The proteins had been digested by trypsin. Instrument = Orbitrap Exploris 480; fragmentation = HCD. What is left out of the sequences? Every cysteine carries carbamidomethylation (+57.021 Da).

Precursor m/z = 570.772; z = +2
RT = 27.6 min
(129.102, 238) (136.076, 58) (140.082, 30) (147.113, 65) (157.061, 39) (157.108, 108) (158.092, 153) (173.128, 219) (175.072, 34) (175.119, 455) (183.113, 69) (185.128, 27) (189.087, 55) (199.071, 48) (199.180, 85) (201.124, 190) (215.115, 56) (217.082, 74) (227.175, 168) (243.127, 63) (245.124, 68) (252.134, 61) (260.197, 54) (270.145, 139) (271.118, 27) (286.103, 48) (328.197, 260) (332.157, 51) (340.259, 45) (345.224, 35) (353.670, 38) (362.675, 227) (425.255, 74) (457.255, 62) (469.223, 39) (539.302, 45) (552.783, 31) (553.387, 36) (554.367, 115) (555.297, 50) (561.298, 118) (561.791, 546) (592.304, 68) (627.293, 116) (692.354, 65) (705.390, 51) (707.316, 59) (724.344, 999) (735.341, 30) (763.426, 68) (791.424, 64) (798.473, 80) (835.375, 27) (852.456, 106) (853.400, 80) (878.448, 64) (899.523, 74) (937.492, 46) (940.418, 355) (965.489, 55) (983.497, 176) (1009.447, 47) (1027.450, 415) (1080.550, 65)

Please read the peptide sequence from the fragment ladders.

Precursor (2+) at m/z 570.772: neutral mass 1139.529 Da.

y series, reading in from the C-terminus, initial value water plus a proton (19.018):
y1 175.119: +156.101 = R
y3 469.223: +294.104 = perhaps F + M(+15.99), or M + Y (order unknown)
y5 627.293: +158.070 = perhaps A + S, or G + T (order unknown)
y6 724.344: +97.051 = P
y8 940.418: +216.074 = perhaps D + T, or E + S (order unknown)
y9 1027.450: +87.032 = S
From the final y ion to the whole peptide (MH+): 113.09 = L/I

b ladder, starting at 1.007 for a proton, read from the N-terminus:
b2 201.124: +200.117 = perhaps L/I + S, or T + V (order unknown)
b ion 835.375: +634.251 = a gap, not read here
From the last b ion to the whole peptide (MH+, less water): 287.15 = perhaps M + R (order unknown)

Between the cleavages of b 835.375 and y 469.223, by the precursor mass: 163.05 = Y
Between the cleavages of b 835.375 and y 175.119, by the precursor mass: 131.05 = M

The steps fix LS(216.074 Da)P(158.070 Da)YMR, where a mass stands for residues that they leave open. Any L could be I.

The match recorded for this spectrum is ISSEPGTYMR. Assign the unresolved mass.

- SE: calculated 216.075, observed 216.074
- GT: calculated 158.069, observed 158.070
Calculated mass 1139.528 Da; observed 1139.529 Da.

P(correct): 99%
Ions assigned: {"175.12": "y1", "469.22": "y3", "627.29": "y5", "724.34": "y6", "362.68": "y6++", "940.42": "y8", "1027.45": "y9", "201.12": "b2", "835.38": "b8", "157.11": "y1-H2O", "158.09": "y1-NH3", "707.32": "y6-NH3", "353.67": "y6-H2O++", "1009.45": "y9-H2O", "183.11": "b2-H2O", "270.15": "b3-H2O", "173.13": "a2", "157.06": "SS-H2O internal", "175.07": "SS internal", "189.09": "SE-CO internal", "199.07": "SE-H2O internal", "217.08": "SE internal", "136.08": "immonium Y"}
Likely interfering peptide: RMFLGSVSSR, charge 2, m/z 570.30; its peaks: y6 592.30, b6 692.35, y7 705.39, b7 791.42, y8 852.46, b9 965.49, y9 983.50